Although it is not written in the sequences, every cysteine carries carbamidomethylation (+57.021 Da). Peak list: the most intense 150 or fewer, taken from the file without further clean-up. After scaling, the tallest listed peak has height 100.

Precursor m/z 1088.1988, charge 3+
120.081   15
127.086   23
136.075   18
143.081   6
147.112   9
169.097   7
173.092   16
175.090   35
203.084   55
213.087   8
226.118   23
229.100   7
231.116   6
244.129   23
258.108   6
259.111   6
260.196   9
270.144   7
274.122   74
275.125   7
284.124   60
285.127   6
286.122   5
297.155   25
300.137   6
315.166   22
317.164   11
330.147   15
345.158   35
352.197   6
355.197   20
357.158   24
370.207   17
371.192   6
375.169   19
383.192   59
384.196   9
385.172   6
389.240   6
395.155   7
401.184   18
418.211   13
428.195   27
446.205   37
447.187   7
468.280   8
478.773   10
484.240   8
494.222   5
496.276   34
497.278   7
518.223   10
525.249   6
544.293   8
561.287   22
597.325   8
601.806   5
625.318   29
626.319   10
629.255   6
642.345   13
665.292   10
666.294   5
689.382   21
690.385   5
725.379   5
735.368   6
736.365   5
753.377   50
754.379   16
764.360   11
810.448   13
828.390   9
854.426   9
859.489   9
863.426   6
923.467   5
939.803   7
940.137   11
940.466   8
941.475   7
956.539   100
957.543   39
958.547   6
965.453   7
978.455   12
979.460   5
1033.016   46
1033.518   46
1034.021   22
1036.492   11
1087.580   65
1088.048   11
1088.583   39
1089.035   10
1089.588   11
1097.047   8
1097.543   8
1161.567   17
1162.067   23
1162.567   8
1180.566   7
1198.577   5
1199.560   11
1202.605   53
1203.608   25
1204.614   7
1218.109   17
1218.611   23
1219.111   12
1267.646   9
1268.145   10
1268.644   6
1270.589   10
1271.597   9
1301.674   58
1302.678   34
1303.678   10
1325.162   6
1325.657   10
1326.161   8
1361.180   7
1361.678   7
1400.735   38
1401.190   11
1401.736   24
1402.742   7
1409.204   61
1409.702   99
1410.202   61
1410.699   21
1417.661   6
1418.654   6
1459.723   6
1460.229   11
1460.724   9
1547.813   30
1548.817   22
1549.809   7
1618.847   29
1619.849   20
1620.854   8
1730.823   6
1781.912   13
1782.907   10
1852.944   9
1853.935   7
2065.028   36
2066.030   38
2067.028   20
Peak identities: 147.112 = y1 | 260.196 = y2 | 389.240 = y3 | 561.287 = y5 | 689.382 = y6 | 859.489 = y8 | 956.539 = y9 | 478.773 = y9²⁺ | 544.293 = y10²⁺ | 1202.605 = y11 | 601.806 = y11²⁺ | 1301.674 = y12 | 1400.735 = y13 | 1547.813 = y14 | 1618.847 = y15 | 1781.912 = y16 | 1852.944 = y17 | 2065.028 = y19 | 1033.016 = y19²⁺ | 1097.047 = y20²⁺ | 1161.567 = y21²⁺ | 1218.109 = y22²⁺ | 1267.646 = y23²⁺ | 1325.162 = y24²⁺ | 1409.204 = y26²⁺ | 1459.723 = y27²⁺ | 203.084 = b2 | 274.122 = b3 | 345.158 = b4 | 446.205 = b5 | 828.390 = b9 | 1198.577 = b12 | 428.195 = b5-H2O | 525.249 = b6-H2O | 923.467 = b10-H2O | 1180.566 = b12-H2O | 175.090 = a2 | 317.164 = a4 | 418.211 = a5 | 143.081 = int(AA) | 169.097 = int(PA) | 173.092 = int(AT) | 213.087 = int(PD) | 226.118 = int(QP) | 229.100 = int(MP) | 244.129 = int(AAT) | 258.108 = int(EQ) | 270.144 = int(ATP) | 284.124 = int(PAD) | 286.122 = int(MPG) | 371.192 = int(IEQ) | 375.169 = int(MAAT) | 383.192 = int(PADV) | 385.172 = int(TPAD) | 447.187 = int(PDAY) | 496.276 = int(PADVI) | 518.223 = int(PDAYA) | 625.318 = int(PADVIE) | 665.292 = int(PDAYAF) | 120.081 = immonium F | 136.075 = immonium Y | 275.125 = b3+i | 285.127 = int(PAD)+i | 384.196 = int(PADV)+i | 497.278 = int(PADVI)+i | 626.319 = int(PADVIE)+i | 666.294 = int(PDAYAF)+i | 690.385 = y6+i | 957.543 = y9+i | 958.547 = y9+2i | 1033.518 = y19²⁺+i | 1034.021 = y19²⁺+2i | 1097.543 = y20²⁺+i | 1162.067 = y21²⁺+i | 1162.567 = y21²⁺+2i | 1203.608 = y11+i | 1204.614 = y11+2i | 1218.611 = y22²⁺+i | 1219.111 = y22²⁺+2i | 1268.145 = y23²⁺+i | 1268.644 = y23²⁺+2i | 1302.678 = y12+i | 1303.678 = y12+2i | 1325.657 = y24²⁺+i | 1326.161 = y24²⁺+2i | 1401.736 = y13+i | 1402.742 = y13+2i | 1409.702 = y26²⁺+i | 1410.202 = y26²⁺+2i | 1410.699 = y26²⁺+3i | 1460.229 = y27²⁺+i | 1460.724 = y27²⁺+2i | 1548.817 = y14+i | 1549.809 = y14+2i | 1619.849 = y15+i | 1620.854 = y15+2i | 1782.907 = y16+i | 1853.935 = y17+i | 2066.030 = y19+i | 2067.028 = y19+2i
Proposed sequence: AMAATPADVIEQPDAYAFVVDMPGIKGDEIK
Conf.: confident
Modified residues: none; Formula: C145H228N34O47S2; Mass error: -5.9 ppm; Intensity explained: 76%; Organism: Brassica napus; Precursor neutral mass: 3261.575 Da; Order not fixed by the main ion series: A1-M2, P6-A7, P13-D14, G24-I25, G27-D28

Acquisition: Experimental condition: organism: Brassica napus; material: rapeseed protein isolate; extract: alkaline extraction, acid precipitation, soluble at pH 7.2, ultrafiltration 3 kDa. The protein sample was treated with trypsin for digestion. Instrument: Orbitrap Exploris 480; fragmentation: HCD.